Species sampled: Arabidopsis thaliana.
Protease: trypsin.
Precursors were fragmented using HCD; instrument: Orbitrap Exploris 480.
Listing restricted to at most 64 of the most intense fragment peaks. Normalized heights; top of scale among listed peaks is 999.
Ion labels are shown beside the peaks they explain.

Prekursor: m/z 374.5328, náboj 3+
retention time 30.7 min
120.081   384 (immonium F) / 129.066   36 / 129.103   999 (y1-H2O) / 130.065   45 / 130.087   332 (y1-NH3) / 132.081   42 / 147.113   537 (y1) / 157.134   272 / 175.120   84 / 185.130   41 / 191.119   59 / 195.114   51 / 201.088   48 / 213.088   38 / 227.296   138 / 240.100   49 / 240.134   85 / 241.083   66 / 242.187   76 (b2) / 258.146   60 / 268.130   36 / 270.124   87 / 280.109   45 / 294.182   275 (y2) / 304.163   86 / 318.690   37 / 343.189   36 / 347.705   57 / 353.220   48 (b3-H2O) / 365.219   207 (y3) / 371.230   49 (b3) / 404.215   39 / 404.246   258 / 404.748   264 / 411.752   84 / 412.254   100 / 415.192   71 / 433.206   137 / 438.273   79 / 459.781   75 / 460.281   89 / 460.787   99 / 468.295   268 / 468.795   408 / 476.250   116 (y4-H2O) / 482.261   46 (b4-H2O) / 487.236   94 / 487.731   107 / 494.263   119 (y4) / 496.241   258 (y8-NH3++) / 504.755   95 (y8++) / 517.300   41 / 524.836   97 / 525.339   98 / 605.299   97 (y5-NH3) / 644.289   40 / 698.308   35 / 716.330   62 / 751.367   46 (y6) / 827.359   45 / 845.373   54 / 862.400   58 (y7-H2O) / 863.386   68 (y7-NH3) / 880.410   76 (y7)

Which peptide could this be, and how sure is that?
#1 LKEEQEAFK - high

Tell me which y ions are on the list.
y1, y2, y3, y4, y6, y7 and y8.

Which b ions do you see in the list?
b2 and b3.

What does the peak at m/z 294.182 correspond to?
The peak at m/z 294.182 is assigned to y2, which represents the last 2 residues (FK), charge 1+.